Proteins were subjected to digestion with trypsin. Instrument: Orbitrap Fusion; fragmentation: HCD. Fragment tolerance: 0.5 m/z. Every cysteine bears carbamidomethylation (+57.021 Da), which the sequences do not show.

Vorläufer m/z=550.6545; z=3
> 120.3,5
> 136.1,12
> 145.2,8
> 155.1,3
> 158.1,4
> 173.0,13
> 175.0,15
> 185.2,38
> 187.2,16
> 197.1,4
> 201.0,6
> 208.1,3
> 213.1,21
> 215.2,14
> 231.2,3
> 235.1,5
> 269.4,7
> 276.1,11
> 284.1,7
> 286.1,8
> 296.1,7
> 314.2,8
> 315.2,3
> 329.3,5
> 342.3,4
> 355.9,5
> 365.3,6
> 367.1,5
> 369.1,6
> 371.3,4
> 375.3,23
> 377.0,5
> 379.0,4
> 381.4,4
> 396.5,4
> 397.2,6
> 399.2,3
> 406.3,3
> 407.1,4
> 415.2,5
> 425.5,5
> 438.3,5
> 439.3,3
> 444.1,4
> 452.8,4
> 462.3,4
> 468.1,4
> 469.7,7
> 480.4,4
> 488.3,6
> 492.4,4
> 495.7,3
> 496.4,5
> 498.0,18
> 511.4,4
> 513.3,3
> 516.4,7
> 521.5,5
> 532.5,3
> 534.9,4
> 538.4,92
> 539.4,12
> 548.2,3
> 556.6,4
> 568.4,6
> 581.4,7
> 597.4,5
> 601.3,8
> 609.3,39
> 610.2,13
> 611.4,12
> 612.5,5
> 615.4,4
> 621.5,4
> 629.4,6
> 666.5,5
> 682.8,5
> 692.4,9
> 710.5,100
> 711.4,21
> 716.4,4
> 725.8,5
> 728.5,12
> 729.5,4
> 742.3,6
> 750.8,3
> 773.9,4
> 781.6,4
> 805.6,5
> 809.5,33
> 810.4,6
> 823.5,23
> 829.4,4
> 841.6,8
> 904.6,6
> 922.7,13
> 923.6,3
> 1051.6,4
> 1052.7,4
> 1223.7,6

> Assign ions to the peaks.
175.0	y1
276.1	y2
375.3	y3
538.4	y4
609.3	y5
710.5	y6
809.5	y7
922.7	y8
1051.6	y9
1223.7	y11
213.1	b2
314.2	b3
728.5	b7
841.6	b8
692.4	y6-H2O
480.4	b5-H2O
823.5	b8-H2O
185.2	a2
136.1	Imm-Y
539.4	y4+i
610.2	y5+i
711.4	y6+i
729.5	b7+i
810.4	y7+i
923.6	y8+i

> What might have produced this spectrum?
LVTLATEIVTAYVTR - 99%

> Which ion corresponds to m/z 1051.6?
What appears at m/z 1051.6 is y9, namely the last 9 residues (EIVTAYVTR), charge 1+.